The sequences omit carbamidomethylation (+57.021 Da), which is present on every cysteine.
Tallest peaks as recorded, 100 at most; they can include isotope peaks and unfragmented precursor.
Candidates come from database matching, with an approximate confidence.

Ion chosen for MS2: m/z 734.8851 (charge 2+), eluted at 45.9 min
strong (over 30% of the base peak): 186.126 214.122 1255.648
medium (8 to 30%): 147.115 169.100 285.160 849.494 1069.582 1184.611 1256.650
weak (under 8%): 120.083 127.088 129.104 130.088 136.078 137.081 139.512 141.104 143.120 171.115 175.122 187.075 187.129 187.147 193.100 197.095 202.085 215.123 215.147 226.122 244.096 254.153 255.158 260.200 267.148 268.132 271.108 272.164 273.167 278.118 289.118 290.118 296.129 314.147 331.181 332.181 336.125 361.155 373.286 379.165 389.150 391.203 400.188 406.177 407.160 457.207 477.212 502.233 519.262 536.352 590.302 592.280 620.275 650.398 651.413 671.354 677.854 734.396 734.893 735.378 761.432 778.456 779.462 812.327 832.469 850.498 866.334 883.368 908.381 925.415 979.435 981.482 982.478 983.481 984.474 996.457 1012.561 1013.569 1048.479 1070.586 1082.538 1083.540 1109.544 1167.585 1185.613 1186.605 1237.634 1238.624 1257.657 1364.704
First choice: NVADGYAQNYLIK
Posterior probability: 99%
Also possible: -
Mods: none; Precursor mass error: +13.5 ppm; Matched intensity: 76%; Cleavages seen: 11 of 12; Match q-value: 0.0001; Measured neutral mass: 1467.756 Da
Fragment assignments:
- 129.10: y1-H2O
- 130.09: y1-NH3
- 136.08: immonium Y
- 137.08: immonium Y 13C
- 143.12: VA-CO internal
- 147.12: y1
- 171.12: VA internal
- 186.13: a2
- 187.08: AD internal
- 187.13: a2 13C
- 197.10: b2-NH3
- 214.12: b2
- 215.12: b2 13C
- 244.10: ADG internal
- 260.20: y2
- 267.15: b3-H2O
- 268.13: b3-NH3
- 278.12: NY internal
- 285.16: b3
- 336.13: DGY internal
- 373.29: y3
- 391.20: NYL internal
- 400.19: b4
- 406.18: QNY internal
- 407.16: ADGY internal
- 457.21: b5
- 519.26: QNYL internal
- 536.35: y4
- 592.28: a6
- 620.28: b6
- 650.40: y5
- 761.43: y6-NH3
- 778.46: y6
- 779.46: y6 13C
- 832.47: y7-NH3
- 849.49: y7
- 850.50: y7 13C
- 1012.56: y8
- 1013.57: y8 13C
- 1069.58: y9
- 1070.59: y9 13C
- 1167.59: y10-NH3
- 1184.61: y10
- 1185.61: y10 13C
- 1237.63: y11-H2O
- 1238.62: y11-NH3
- 1255.65: y11
- 1256.65: y11 13C
- 1257.66: y11 13C2

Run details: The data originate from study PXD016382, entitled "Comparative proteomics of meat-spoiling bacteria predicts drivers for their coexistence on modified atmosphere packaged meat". The digest was prepared with trypsin. How were the spectra acquired? On Q Exactive HF-X, using HCD.